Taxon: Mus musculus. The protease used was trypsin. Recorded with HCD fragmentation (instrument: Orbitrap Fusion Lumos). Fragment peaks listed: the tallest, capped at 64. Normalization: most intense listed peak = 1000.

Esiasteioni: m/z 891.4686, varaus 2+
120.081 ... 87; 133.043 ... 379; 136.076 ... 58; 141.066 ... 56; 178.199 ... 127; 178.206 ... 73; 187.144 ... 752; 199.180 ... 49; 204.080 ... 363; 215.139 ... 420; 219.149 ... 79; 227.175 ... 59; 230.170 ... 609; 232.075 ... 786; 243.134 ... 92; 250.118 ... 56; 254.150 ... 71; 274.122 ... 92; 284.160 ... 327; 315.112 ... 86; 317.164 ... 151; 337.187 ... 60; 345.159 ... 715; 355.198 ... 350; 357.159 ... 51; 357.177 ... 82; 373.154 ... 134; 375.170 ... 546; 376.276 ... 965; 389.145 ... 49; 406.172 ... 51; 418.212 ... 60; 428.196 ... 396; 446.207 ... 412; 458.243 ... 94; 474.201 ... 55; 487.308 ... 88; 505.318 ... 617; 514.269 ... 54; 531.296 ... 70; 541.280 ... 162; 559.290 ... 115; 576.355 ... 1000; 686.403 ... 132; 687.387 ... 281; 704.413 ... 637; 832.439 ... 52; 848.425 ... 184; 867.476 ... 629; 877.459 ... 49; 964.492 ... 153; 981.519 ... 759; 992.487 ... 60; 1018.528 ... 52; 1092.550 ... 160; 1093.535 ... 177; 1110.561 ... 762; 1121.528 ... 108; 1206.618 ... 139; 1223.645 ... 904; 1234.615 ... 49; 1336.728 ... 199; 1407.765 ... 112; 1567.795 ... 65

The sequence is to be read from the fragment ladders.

The 2+ precursor at m/z 891.4686 corresponds to a neutral mass of 1780.923 Da.

y series, C-terminal end first, starting from the mass of water plus a proton (19.018):
y1 376.276: +357.258 = K(+229.16)
y2 505.318: +129.042 = E
y3 576.355: +71.037 = A
y4 704.413: +128.058 = Q
y5 867.476: +163.063 = Y
y6 981.519: +114.043 = N
y7 1110.561: +129.042 = E
y8 1223.645: +113.084 = L/I
y9 1336.728: +113.083 = L/I
y10 1407.765: +71.037 = A
y11 1567.795: +160.030 = C(+57.02)
From the end of the y ladder to the whole peptide (MH+): 214.13 = a gap that fits L/I + T (order open)

b series, N-terminal end first, starting from the mass of a proton (1.007):
b2 215.139: +214.132 = a gap that fits L/I + T (order open)
b3 375.170: +160.031 = C(+57.02)
b4 446.207: +71.037 = A
b5 559.290: +113.083 = L/I

That gives <gap 214.132>C(cam)ALLENYQAEK(tmt); these steps do not settle the rest. Leu and Ile weigh the same, so both are written L.

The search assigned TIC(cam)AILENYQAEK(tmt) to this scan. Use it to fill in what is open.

- TI: calculated 214.132, observed 214.132
Peptide mass: 1780.923 Da (calculated).

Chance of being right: 99%
Marked peaks: 133.04: imm. C(cam); 136.08: imm. Y; 187.14: a2+; 199.18: int. IL-CO; 204.08: int. C(cam)A-CO; 215.14: b2+; 227.18: int. IL; 230.17: tag ion; 232.08: int. C(cam)A; 243.13: int. LE; 274.12: int. IC(cam); 345.16: int. IC(cam)A; 357.16: b3-H2O+; 357.18: int. LEN; 375.17: b3+; 376.28: y1+; 406.17: int. NYQ; 418.21: a4+; 428.20: b4-H2O+; 446.21: b4+; 458.24: int. IC(cam)AI; 487.31: y2-H2O+; 505.32: y2+; 531.30: a5+; 541.28: b5-H2O+; 559.29: b5+; 576.36: y3+; 686.40: y4-H2O+; 687.39: y4-NH3+; 704.41: y4+; 832.44: y12-NH3++; 867.48: y5+; 964.49: y6-NH3+; 981.52: y6+; 1092.55: y7-H2O+; 1093.54: y7-NH3+; 1110.56: y7+; 1206.62: y8-NH3+; 1223.65: y8+; 1336.73: y9+; 1407.77: y10+; 1567.80: y11+